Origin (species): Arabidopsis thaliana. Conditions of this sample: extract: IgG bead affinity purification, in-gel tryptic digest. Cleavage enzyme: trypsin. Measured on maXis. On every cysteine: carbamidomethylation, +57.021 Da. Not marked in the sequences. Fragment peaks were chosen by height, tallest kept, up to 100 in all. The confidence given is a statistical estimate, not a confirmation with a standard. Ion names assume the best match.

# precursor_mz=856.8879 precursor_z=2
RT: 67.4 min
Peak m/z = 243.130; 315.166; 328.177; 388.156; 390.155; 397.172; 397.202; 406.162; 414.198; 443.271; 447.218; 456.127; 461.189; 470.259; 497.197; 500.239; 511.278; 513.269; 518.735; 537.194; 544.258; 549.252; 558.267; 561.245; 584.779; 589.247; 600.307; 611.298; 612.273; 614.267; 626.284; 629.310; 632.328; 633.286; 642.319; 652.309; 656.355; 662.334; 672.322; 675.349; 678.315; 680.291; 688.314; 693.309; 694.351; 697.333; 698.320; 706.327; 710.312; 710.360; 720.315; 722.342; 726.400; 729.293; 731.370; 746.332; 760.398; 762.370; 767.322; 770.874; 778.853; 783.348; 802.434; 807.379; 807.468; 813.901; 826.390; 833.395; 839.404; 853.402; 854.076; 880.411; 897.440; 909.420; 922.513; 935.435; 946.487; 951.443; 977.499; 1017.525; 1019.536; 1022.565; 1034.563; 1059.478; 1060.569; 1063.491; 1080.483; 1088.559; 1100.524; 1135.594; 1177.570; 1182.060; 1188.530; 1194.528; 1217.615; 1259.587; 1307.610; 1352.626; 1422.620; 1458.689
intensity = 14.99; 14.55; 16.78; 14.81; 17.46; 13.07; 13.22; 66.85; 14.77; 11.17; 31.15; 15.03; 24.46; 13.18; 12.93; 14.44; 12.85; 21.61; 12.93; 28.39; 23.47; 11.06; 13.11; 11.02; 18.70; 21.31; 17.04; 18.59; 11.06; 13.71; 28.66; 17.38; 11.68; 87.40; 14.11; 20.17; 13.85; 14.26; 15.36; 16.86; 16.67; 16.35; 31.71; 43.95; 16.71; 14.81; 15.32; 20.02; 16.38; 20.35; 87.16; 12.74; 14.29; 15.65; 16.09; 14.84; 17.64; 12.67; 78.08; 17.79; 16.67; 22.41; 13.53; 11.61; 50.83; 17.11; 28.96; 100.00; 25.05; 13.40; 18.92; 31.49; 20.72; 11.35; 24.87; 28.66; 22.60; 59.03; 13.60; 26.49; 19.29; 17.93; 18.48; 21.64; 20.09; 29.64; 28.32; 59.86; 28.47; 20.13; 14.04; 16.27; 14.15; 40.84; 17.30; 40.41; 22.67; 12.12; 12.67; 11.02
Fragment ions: y6 at 693.309; y8 at 935.435; y9 at 1063.491; y11 at 1307.610; y12 at 1422.620; b3 at 406.162; b4 at 537.194; y5-NH3 at 589.247; b3-H2O at 388.156
Best match: [+42.0106]-TFDMIQEISESENK
Conf.: tentative